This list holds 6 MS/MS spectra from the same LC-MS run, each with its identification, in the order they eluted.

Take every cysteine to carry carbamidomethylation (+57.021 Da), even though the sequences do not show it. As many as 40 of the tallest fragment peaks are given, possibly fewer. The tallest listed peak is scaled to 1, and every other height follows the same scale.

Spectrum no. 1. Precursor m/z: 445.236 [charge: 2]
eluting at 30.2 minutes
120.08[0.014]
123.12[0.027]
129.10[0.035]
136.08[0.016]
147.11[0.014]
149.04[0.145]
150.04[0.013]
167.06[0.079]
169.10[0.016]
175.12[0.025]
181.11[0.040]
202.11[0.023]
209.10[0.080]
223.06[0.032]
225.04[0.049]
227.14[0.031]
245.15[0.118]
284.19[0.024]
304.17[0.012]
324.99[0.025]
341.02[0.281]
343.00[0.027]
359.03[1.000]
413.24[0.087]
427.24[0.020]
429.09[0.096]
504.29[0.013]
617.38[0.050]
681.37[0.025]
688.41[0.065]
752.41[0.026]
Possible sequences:
1) HALM(ox)VFR - 90%
Calculated monoisotopic mass: 888.4640 Da
Share of listed intensity explained: 17%
Bond coverage: 3 of 6
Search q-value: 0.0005
Peak assignments:
120.08[0.014] (imm(F))
123.12[0.027] (?)
129.10[0.035] (?)
136.08[0.016] (?)
147.11[0.014] (?)
149.04[0.145] (?)
150.04[0.013] (?)
167.06[0.079] (?)
169.10[0.016] (?)
175.12[0.025] (y1)
181.11[0.040] (a2)
202.11[0.023] (?)
209.10[0.080] (b2)
223.06[0.032] (?)
225.04[0.049] (?)
227.14[0.031] (?)
245.15[0.118] (?)
284.19[0.024] (?)
304.17[0.012] (b3-H2O)
324.99[0.025] (?)
341.02[0.281] (?)
343.00[0.027] (?)
359.03[1.000] (?)
413.24[0.087] (prec-CH4SO++)
427.24[0.020] (?)
429.09[0.096] (?)
504.29[0.013] (y4-CH4SO)
617.38[0.050] (y5-CH4SO)
681.37[0.025] (y5)
688.41[0.065] (y6-CH4SO)
752.41[0.026] (y6)

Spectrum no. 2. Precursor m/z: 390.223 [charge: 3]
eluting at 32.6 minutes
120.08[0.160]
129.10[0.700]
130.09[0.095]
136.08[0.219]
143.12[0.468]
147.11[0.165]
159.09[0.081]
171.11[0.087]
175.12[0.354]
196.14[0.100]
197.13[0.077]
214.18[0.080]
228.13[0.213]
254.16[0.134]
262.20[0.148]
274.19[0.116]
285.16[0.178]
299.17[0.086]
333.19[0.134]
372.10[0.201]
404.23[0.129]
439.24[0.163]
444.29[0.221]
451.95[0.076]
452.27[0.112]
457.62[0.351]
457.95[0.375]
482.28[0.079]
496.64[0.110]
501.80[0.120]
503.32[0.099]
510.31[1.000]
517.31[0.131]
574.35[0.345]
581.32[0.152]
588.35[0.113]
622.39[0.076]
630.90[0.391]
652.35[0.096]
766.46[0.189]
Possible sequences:
1) RQPGAAALAWK - 99%
Calculated monoisotopic mass: 1167.6513 Da
Share of listed intensity explained: 26%
Bond coverage: 7 of 10
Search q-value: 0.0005
Peak assignments:
120.08[0.160] (?)
129.10[0.700] (y1-H2O)
130.09[0.095] (y1-NH3)
136.08[0.219] (?)
143.12[0.468] (?)
147.11[0.165] (y1)
159.09[0.081] (imm(W))
171.11[0.087] (?)
175.12[0.354] (?)
196.14[0.100] (?)
197.13[0.077] (?)
214.18[0.080] (?)
228.13[0.213] (?)
254.16[0.134] (?)
262.20[0.148] (?)
274.19[0.116] (?)
285.16[0.178] (b2)
299.17[0.086] (?)
333.19[0.134] (y2)
372.10[0.201] (?)
404.23[0.129] (y3)
439.24[0.163] (b4)
444.29[0.221] (?)
451.95[0.076] (?)
452.27[0.112] (?)
457.62[0.351] (?)
457.95[0.375] (?)
482.28[0.079] (?)
496.64[0.110] (?)
501.80[0.120] (?)
503.32[0.099] (?)
510.31[1.000] (?)
517.31[0.131] (y4)
574.35[0.345] (?)
581.32[0.152] (b6)
588.35[0.113] (y5)
622.39[0.076] (?)
630.90[0.391] (?)
652.35[0.096] (b7)
766.46[0.189] (?)

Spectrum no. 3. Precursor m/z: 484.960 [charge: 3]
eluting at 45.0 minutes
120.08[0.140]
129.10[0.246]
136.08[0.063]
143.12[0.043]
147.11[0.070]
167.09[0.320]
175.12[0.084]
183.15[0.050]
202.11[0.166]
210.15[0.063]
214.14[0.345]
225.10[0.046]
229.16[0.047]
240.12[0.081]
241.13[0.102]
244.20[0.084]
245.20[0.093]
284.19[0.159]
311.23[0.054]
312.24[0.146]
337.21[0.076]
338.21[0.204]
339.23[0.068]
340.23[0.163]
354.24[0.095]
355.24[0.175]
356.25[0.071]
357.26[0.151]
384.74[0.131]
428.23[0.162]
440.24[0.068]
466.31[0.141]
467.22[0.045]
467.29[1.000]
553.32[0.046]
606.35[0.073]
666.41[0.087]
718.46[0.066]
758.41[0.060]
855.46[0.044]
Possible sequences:
1) LKGLEFVLIHQR - 90%
Calculated monoisotopic mass: 1451.8613 Da
Share of listed intensity explained: 9%
Bond coverage: 5 of 11
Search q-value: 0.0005
Peak assignments:
120.08[0.140] (imm(F))
129.10[0.246] (?)
136.08[0.063] (?)
143.12[0.043] (?)
147.11[0.070] (?)
167.09[0.320] (?)
175.12[0.084] (y1)
183.15[0.050] (?)
202.11[0.166] (?)
210.15[0.063] (?)
214.14[0.345] (?)
225.10[0.046] (?)
229.16[0.047] (?)
240.12[0.081] (?)
241.13[0.102] (?)
244.20[0.084] (?)
245.20[0.093] (?)
284.19[0.159] (?)
311.23[0.054] (?)
312.24[0.146] (?)
337.21[0.076] (?)
338.21[0.204] (?)
339.23[0.068] (?)
340.23[0.163] (?)
354.24[0.095] (?)
355.24[0.175] (?)
356.25[0.071] (?)
357.26[0.151] (?)
384.74[0.131] (?)
428.23[0.162] (?)
440.24[0.068] (y3)
466.31[0.141] (?)
467.22[0.045] (?)
467.29[1.000] (?)
553.32[0.046] (y4)
606.35[0.073] (y10++)
666.41[0.087] (y5)
718.46[0.066] (?)
758.41[0.060] (?)
855.46[0.044] (?)

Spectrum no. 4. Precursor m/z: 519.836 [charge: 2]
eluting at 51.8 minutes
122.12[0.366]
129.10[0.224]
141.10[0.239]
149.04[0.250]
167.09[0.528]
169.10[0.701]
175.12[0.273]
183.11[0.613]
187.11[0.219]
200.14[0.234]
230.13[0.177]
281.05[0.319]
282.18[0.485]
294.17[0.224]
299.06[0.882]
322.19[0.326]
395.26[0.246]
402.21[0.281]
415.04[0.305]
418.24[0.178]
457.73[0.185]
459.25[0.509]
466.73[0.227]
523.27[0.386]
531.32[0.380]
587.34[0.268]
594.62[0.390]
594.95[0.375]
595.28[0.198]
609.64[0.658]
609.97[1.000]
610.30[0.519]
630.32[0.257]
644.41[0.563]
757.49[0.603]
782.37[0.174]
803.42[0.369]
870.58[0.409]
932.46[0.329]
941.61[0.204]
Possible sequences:
1) LPALLALTAR - 90%
Calculated monoisotopic mass: 1037.6597 Da
Share of listed intensity explained: 17%
Bond coverage: 4 of 9
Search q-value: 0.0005
Peak assignments:
122.12[0.366] (?)
129.10[0.224] (?)
141.10[0.239] (?)
149.04[0.250] (?)
167.09[0.528] (?)
169.10[0.701] (?)
175.12[0.273] (y1)
183.11[0.613] (?)
187.11[0.219] (?)
200.14[0.234] (?)
230.13[0.177] (?)
281.05[0.319] (?)
282.18[0.485] (b3)
294.17[0.224] (?)
299.06[0.882] (?)
322.19[0.326] (?)
395.26[0.246] (b4)
402.21[0.281] (?)
415.04[0.305] (?)
418.24[0.178] (?)
457.73[0.185] (?)
459.25[0.509] (?)
466.73[0.227] (?)
523.27[0.386] (?)
531.32[0.380] (y5)
587.34[0.268] (?)
594.62[0.390] (?)
594.95[0.375] (?)
595.28[0.198] (?)
609.64[0.658] (?)
609.97[1.000] (?)
610.30[0.519] (?)
630.32[0.257] (?)
644.41[0.563] (y6)
757.49[0.603] (y7)
782.37[0.174] (?)
803.42[0.369] (?)
870.58[0.409] (?)
932.46[0.329] (?)
941.61[0.204] (?)

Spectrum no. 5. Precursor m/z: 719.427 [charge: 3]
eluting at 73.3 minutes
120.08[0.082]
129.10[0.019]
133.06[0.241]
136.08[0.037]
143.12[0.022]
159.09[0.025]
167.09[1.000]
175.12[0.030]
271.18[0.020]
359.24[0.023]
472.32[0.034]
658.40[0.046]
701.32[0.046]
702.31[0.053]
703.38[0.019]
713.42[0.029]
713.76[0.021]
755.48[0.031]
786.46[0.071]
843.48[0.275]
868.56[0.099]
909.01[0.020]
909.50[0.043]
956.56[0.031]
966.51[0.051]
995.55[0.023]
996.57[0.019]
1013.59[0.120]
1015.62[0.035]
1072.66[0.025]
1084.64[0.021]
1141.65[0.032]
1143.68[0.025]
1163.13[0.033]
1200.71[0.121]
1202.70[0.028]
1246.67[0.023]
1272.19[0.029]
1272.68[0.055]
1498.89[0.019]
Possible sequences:
1) TRLLITGLFGAGLGGAWLALR - 99%
Calculated monoisotopic mass: 2155.2630 Da
Share of listed intensity explained: 41%
Bond coverage: 12 of 20
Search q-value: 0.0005
Peak assignments:
120.08[0.082] (imm(F))
129.10[0.019] (?)
133.06[0.241] (?)
136.08[0.037] (?)
143.12[0.022] (?)
159.09[0.025] (imm(W))
167.09[1.000] (?)
175.12[0.030] (y1)
271.18[0.020] (y2-NH3)
359.24[0.023] (y3)
472.32[0.034] (y4)
658.40[0.046] (y5)
701.32[0.046] (?)
702.31[0.053] (?)
703.38[0.019] (?)
713.42[0.029] (prec-H2O+++)
713.76[0.021] (?)
755.48[0.031] (b7)
786.46[0.071] (y7)
843.48[0.275] (y8)
868.56[0.099] (b8)
909.01[0.020] (?)
909.50[0.043] (?)
956.56[0.031] (y9)
966.51[0.051] (?)
995.55[0.023] (?)
996.57[0.019] (y10-NH3)
1013.59[0.120] (y10)
1015.62[0.035] (b9)
1072.66[0.025] (b10)
1084.64[0.021] (y11)
1141.65[0.032] (y12)
1143.68[0.025] (b11)
1163.13[0.033] (?)
1200.71[0.121] (b12)
1202.70[0.028] (?)
1246.67[0.023] (?)
1272.19[0.029] (?)
1272.68[0.055] (?)
1498.89[0.019] (b16)

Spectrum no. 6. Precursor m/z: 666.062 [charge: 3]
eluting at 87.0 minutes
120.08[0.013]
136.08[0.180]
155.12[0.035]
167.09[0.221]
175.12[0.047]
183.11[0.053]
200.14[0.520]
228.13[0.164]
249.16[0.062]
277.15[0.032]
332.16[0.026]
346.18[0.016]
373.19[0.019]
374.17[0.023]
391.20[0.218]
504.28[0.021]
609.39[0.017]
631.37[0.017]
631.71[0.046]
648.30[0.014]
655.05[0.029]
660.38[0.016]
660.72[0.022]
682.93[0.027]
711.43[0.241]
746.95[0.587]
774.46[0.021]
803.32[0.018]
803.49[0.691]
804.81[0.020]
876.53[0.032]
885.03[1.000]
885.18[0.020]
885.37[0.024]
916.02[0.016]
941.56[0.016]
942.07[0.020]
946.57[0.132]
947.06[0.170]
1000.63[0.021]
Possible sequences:
1) NLYIAGFSLLLSFLLRR - 99%
Calculated monoisotopic mass: 1995.1670 Da
Share of listed intensity explained: 81%
Bond coverage: 8 of 16
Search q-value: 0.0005
Peak assignments:
120.08[0.013] (imm(F))
136.08[0.180] (imm(Y))
155.12[0.035] (?)
167.09[0.221] (?)
175.12[0.047] (y1)
183.11[0.053] (?)
200.14[0.520] (a2)
228.13[0.164] (b2)
249.16[0.062] (int. LY-CO)
277.15[0.032] (int. LY)
332.16[0.026] (?)
346.18[0.016] (?)
373.19[0.019] (b3-H2O)
374.17[0.023] (b3-NH3)
391.20[0.218] (b3)
504.28[0.021] (b4)
609.39[0.017] (y10++)
631.37[0.017] (?)
631.71[0.046] (?)
648.30[0.014] (?)
655.05[0.029] (?)
660.38[0.016] (?)
660.72[0.022] (?)
682.93[0.027] (y11++)
711.43[0.241] (y12++)
746.95[0.587] (y13++)
774.46[0.021] (y6-NH3)
803.32[0.018] (?)
803.49[0.691] (y14++)
804.81[0.020] (?)
876.53[0.032] (?)
885.03[1.000] (y15++)
885.18[0.020] (?)
885.37[0.024] (?)
916.02[0.016] (?)
941.56[0.016] (y16++)
942.07[0.020] (y16++ iso1)
946.57[0.132] (?)
947.06[0.170] (?)
1000.63[0.021] (y8-NH3)

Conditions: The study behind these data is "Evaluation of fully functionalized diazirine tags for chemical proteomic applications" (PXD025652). Organism: Homo sapiens. Proteolytic enzyme: trypsin. MS/MS on Orbitrap Fusion Lumos, fragmentation by HCD.